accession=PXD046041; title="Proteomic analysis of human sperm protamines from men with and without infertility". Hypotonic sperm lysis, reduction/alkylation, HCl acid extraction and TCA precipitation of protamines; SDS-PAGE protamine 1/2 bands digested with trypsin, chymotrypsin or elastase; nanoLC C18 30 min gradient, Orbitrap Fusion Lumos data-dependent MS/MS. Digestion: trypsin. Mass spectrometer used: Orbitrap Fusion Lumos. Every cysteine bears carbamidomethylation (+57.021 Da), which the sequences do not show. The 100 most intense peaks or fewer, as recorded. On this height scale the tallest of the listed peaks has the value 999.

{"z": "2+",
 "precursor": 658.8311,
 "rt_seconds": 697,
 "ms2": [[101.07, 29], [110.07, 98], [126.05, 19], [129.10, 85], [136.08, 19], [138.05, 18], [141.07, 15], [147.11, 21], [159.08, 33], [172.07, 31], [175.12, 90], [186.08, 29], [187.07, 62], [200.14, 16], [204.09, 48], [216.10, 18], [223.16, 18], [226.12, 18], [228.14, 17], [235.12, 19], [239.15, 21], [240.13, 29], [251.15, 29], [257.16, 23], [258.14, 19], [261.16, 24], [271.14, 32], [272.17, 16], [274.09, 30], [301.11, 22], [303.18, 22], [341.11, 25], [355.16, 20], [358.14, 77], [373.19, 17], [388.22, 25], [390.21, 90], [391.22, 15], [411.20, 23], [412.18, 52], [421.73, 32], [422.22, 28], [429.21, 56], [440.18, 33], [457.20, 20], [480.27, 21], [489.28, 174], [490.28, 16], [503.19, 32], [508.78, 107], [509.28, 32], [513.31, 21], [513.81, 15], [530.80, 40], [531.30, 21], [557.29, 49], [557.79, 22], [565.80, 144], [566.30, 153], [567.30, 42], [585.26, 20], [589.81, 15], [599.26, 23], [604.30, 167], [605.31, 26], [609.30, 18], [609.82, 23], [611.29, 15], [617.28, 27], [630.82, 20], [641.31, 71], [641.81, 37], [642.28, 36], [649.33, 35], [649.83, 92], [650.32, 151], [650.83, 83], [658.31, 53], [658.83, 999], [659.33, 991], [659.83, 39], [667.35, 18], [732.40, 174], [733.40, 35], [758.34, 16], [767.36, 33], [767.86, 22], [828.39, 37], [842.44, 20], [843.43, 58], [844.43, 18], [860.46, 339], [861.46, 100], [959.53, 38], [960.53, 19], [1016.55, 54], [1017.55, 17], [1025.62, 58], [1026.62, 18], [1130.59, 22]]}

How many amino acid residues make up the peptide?
Residues: 12.

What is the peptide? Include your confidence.
GENGVQKDVSQR
Probability correct: 0.99

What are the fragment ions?
imm. Q at 101.07, a2 at 159.08, internal-NG at 172.07, y1 at 175.12, b2 at 187.07, internal-VQ-28 at 200.14, internal-SQ at 216.10, internal-VQ at 228.14, internal-QK at 257.16, internal-NGV at 271.14, b3 at 301.11, y2 at 303.18, b4-17 at 341.11, b4 at 358.14, y3-17 at 373.19, y3 at 390.21, y3 M+1 at 391.22, y7-18^2+ at 421.73, y7-17^2+ at 422.22, a5 at 429.21, b5-17 at 440.18, b5 at 457.20, y8^2+ at 480.27, y4 at 489.28, y4 M+1 at 490.28, y9^2+ at 508.78, y9^2+ M+1 at 509.28, y10-17^2+ at 557.29, y10-17^2+ M+1 at 557.79, y10^2+ at 565.80, y10^2+ M+1 at 566.30, b6 at 585.26, y5 at 604.30, y5 M+1 at 605.31, precursor-18^2+ at 649.83, precursor-17^2+ at 650.32, precursor-17^2+ M+1 at 650.83, precursor^2+ at 658.83, precursor^2+ M+1 at 659.33, precursor^2+ M+2 at 659.83, y6 at 732.40, y6 M+1 at 733.40, b8 at 828.39, y7-18 at 842.44, y7-17 at 843.43, y7-17 M+1 at 844.43, y7 at 860.46, y7 M+1 at 861.46, y8 at 959.53, y8 M+1 at 960.53, y9 at 1016.55, y9 M+1 at 1017.55, y10 at 1130.59

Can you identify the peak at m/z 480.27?
The peak at m/z 480.27 is the ion y8^2+, which here means the last 8 residues (VQKDVSQR), charge 2+.

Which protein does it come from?
Semenogelin-1 (SEMG1, P04279), residues 361 to 372.

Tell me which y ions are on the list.
y1, y2, y3, y4, y5, y6, y7, y8, y9 and y10.